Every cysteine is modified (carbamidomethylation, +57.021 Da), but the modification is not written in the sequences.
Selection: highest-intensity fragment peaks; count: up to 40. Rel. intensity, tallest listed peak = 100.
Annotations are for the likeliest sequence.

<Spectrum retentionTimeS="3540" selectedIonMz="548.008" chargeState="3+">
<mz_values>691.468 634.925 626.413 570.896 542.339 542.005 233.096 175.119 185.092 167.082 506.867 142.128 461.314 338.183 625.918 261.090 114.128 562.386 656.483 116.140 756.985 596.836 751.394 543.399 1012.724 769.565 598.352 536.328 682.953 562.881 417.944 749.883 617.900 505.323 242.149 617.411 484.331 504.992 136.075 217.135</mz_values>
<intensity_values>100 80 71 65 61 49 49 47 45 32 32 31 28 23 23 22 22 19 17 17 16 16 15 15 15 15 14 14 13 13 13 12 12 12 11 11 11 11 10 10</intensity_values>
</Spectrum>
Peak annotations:
175.119 y1 +R
543.399 y4 +K[Dimethyl]VI
656.483 y5 +L
769.565 y6 +I
1012.724 y8 +SK[Dimethyl]
506.867 y8^2+
570.896 y9^2+ +Q
634.925 y10^2+ +Q
691.468 y11^2+ +L
461.314 y11^3+
756.985 y12^2+ +M
504.992 y12^3+
261.090 b2 +EM
562.386 y9-NH3^2+
625.918 y10-H2O^2+
626.413 y10-NH3^2+
682.953 y11-NH3^2+
233.096 a2
542.005 precursor-H2O^3+
242.149 int(LQ)
505.323 y12^3+ M+1
542.339 precursor-H2O^3+ M+1
Match: EMLQQSK[Dimethyl]ILK[Dimethyl]VIR [90%]
Monoisotopic mass: 1641.0011 Da
Explained intensity: 71%
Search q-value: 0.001
Order taken from the database: S6-K7, K10-I12

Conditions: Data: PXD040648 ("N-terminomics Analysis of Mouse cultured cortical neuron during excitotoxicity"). The material is from Mus musculus. Recorded for this sample: strain: C57BL/6; material: primary cortical neurons (embryonic, 7 days in vitro); medium: neurobasal medium with B27; extract: N-terminal peptide enrichment (TAILS); fraction: fraction 2. Protein digestion was performed with trypsin. Data were collected with HCD fragmentation on LTQ Orbitrap.